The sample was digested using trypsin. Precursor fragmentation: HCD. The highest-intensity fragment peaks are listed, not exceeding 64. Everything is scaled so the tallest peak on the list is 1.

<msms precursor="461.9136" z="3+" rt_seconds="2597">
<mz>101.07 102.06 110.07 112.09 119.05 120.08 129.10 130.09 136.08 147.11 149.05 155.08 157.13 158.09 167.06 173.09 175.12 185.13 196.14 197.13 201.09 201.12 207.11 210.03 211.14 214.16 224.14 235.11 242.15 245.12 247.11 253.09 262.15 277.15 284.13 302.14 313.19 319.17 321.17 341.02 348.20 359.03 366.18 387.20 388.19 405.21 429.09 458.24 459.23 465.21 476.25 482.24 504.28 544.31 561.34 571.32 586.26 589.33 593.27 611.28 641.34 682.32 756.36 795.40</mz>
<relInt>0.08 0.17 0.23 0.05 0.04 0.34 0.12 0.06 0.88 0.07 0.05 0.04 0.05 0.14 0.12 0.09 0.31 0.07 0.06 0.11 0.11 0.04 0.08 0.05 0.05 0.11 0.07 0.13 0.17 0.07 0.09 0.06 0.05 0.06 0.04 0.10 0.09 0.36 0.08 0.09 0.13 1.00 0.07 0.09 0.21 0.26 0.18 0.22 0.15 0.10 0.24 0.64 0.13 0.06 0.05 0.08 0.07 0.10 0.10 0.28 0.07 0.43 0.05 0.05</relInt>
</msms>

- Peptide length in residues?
  12 amino acid residues.

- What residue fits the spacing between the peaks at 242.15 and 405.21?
  That is a gap of 163.06, so it matches tyrosine (Y) (residue mass 163.06).

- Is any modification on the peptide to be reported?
  No, none.

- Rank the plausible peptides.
  QLYAIIAEYGSR
Conf.: 0.99

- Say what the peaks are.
  175.12: y1
262.15: y2
319.17: y3
482.24: y4
611.28: y5
682.32: y6
795.40: y7
242.15: b2
405.21: b3
476.25: b4
589.33: b5
158.09: y1-NH3
245.12: y2-NH3
302.14: y3-NH3
465.21: y4-NH3
593.27: y5-H2O
224.14: b2-H2O
387.20: b3-H2O
388.19: b3-NH3
458.24: b4-H2O
459.23: b4-NH3
571.32: b5-H2O
101.07: a1
214.16: a2
561.34: a5
157.13: int AI-CO
173.09: int AE-CO
185.13: int AI
201.09: int AE
207.11: int YA-CO
235.11: int YA
277.15: int LY
102.06: imm. E
112.09: imm. R-NH3
136.08: imm. Y

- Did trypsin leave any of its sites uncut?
  Count: 0.